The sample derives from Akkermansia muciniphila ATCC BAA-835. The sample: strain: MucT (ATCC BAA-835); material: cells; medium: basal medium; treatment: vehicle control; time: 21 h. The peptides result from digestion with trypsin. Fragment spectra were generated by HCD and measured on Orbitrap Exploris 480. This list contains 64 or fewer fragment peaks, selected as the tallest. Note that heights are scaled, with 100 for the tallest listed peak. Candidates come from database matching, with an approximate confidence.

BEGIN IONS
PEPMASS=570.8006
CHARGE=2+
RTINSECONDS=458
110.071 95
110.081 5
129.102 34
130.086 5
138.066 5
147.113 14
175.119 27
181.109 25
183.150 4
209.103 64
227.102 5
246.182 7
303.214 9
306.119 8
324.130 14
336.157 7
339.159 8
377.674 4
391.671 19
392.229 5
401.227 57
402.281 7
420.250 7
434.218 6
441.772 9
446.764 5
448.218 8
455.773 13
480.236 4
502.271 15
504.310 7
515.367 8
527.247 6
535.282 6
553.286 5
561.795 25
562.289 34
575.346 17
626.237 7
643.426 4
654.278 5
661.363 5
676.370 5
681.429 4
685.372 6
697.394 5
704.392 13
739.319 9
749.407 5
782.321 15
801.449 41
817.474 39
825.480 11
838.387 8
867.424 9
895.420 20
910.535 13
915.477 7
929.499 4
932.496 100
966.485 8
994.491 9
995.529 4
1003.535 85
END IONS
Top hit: HADLLDMVAR - 80%; anything else - 20%
Peak annotations: 175.119 y1, 817.474 y7, 932.496 y8, 1003.535 y9, 502.271 y9^2, 209.103 b2, 324.130 b3, 895.420 b8, 448.218 b8^2, 966.485 b9, 915.477 y8-NH3, 306.119 b3-H2O, 181.109 a2, 561.795 parent-H2O^2, 562.289 parent-NH3^2, 110.071 immonium H